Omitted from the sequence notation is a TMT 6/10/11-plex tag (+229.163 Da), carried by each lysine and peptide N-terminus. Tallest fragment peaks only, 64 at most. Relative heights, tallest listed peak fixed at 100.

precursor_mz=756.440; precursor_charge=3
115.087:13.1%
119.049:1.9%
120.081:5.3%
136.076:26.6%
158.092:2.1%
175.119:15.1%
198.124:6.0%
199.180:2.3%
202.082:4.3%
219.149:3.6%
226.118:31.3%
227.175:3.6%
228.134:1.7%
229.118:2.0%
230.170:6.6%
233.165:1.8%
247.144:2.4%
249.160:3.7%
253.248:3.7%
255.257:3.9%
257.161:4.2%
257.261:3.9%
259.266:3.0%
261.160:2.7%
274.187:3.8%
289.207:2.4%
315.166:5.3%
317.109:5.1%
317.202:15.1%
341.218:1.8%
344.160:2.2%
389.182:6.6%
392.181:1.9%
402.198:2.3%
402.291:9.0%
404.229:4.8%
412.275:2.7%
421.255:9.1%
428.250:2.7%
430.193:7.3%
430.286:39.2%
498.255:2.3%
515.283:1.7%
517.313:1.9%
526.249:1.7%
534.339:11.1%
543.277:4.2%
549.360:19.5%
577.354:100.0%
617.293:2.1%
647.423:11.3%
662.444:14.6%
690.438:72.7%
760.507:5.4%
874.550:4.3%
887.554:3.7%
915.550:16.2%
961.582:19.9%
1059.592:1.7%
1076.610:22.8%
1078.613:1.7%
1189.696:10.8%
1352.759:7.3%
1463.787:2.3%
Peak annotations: 120.08 imm(F); 136.08 imm(Y); 158.09 y1-NH3+; 175.12 y1+; 198.12 int. PQ-CO; 199.18 int. LI-CO; 202.08 int. SN; 219.15 int. FV-CO; 226.12 int. PQ; 227.18 int. LI; 228.13 int. NL; 229.12 int. LD; 230.17 cleaved tag; 233.17 int. LF-CO; 247.14 int. FV; 257.16 y2-NH3+; 261.16 int. LF; 274.19 y2+; 289.21 a1+; 315.17 int. SNL; 317.11 int. DSN; 317.20 b1+; 341.22 int. NLI; 389.18 int. PQY; 392.18 int. YLD; 402.29 a2+; 404.23 y3-NH3+; 412.28 b2-H2O+; 421.26 y3+; 428.25 int. SNLI; 430.19 int. LDSN; 430.29 b2+; 517.31 y4-NH3+; 534.34 y4+; 549.36 a3+; 577.35 b3+; 617.29 int. PQYLD; 647.42 y5+; 662.44 a4+; 690.44 b4+; 760.51 y6+; 874.55 y7+; 887.55 a6+; 915.55 b6+; 961.58 y8+; 1059.59 y9-NH3+; 1076.61 y9+; 1078.61 b7+; 1189.70 y10+; 1352.76 y11+; 1463.79 y12-NH3+
Plausible peptides:
  SLFIPQYLDSNLIIFVR - confident
PTMs: only the fixed ones
Chemical formula: C106[13C]4H172N23[15N]O27
Matched intensity: 92%
Bonds covered: 15 of 16
Protein's organism: Pisum sativum
Measured neutral mass: 2266.298 Da

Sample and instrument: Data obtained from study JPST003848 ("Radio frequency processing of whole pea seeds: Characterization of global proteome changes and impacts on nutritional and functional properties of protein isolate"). Sampled organism(s): Lathyrus oleraceus subsp. oleraceus. Sample conditions: material: seed protein isolate. The digestion used trypsin. Instrument = Q Exactive.